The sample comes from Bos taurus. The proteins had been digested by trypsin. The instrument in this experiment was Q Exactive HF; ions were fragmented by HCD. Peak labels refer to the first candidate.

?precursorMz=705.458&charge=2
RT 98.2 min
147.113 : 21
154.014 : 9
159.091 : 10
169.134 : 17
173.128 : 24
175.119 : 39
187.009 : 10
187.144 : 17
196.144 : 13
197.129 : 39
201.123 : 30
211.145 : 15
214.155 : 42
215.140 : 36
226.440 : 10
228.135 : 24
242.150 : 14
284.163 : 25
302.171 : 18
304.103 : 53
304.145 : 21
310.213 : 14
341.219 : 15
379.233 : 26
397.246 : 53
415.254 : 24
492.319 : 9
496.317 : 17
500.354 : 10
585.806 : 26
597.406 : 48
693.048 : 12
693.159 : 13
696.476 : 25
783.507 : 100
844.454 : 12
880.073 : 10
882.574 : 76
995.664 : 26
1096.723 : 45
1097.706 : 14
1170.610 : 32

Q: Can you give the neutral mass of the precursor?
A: The neutral mass is 1408.901 Da, from (m/z − 1.00728) × 2.

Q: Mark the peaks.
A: y_1 +R 175.119, y_4 +LIV 500.354, y_5 +P 597.406, y_6 +V 696.476, y_7 +S 783.507, y_8 +V 882.574, y_9 +L 995.664, y_10 +T 1096.723, b_2 +IS 201.123, b_4 +IT 415.254, b_4-H2O 397.246, a_2 173.128, VP-CO internal 169.134, IT-CO internal 187.144, VP internal 197.129, PL internal 211.145, IT internal 215.140, SIT internal 302.171, VPL internal 310.213

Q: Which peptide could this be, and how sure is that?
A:
  ISITLVSVPLIVR - confident, 99%

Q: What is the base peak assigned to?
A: Ion y_7 is the peak at m/z 783.507: the last 7 residues (SVPLIVR), charge 1+.

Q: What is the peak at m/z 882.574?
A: m/z 882.574 is labelled y_8, which refers to the last 8 residues (VSVPLIVR), charge 1+.

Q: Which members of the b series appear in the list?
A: b2 and b4.

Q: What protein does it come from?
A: Chromosome 20 open reading frame 108 ortholog (FAM210B, A1A4K7), residues 165 to 177.